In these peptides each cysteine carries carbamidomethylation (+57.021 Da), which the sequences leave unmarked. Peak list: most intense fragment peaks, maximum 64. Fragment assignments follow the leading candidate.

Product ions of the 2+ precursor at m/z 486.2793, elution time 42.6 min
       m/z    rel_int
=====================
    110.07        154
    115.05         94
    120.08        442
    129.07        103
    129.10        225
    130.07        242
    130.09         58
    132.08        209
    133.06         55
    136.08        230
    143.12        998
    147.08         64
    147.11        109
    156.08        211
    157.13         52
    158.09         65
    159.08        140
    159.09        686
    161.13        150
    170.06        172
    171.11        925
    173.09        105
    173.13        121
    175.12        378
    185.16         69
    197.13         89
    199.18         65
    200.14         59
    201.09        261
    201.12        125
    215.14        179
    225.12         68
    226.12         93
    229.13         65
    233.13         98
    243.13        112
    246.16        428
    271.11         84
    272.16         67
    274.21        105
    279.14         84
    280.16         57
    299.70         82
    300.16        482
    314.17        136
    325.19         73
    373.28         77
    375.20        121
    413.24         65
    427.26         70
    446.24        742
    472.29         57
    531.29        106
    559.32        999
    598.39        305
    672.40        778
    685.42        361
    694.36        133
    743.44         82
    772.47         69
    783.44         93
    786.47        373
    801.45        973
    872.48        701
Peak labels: {"175.12": "y1 +R", "246.16": "y2 +A", "375.20": "y3 +E", "446.24": "y4 +A", "559.32": "y5 +L", "280.16": "y5++", "672.40": "y6 +L", "801.45": "y7 +E", "872.48": "y8 +A", "171.11": "b2 +VA", "300.16": "b3 +E", "413.24": "b4 +L", "158.09": "y1-NH3", "229.13": "y2-NH3", "783.44": "y7-H2O", "143.12": "a2", "272.16": "a3", "173.09": "int AE-CO", "201.09": "int AE", "215.14": "int EL-CO", "225.12": "int EL-H2O", "243.13": "int EL", "314.17": "int AEL", "427.26": "int AELL"}
Rank 1: VAELLAEAR
Est. probability: 99%
Molecular formula: C42H74N12O14
Share of listed intensity explained: 59%
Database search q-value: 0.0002
Protein match: Galactokinase (GALK1, P51570)
Position in protein: 9-17
Taxon: Homo sapiens
Residues the ladder does not order: none

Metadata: The sample was obtained from Homo sapiens. Recorded for this sample: material: laser-microdissected kidney biopsy tissue (FFPE); clinical group: idiopathic nephrotic syndrome. Proteins were cut into peptides with trypsin. Peptides were fragmented with HCD and the spectra were recorded on Orbitrap Exploris 480.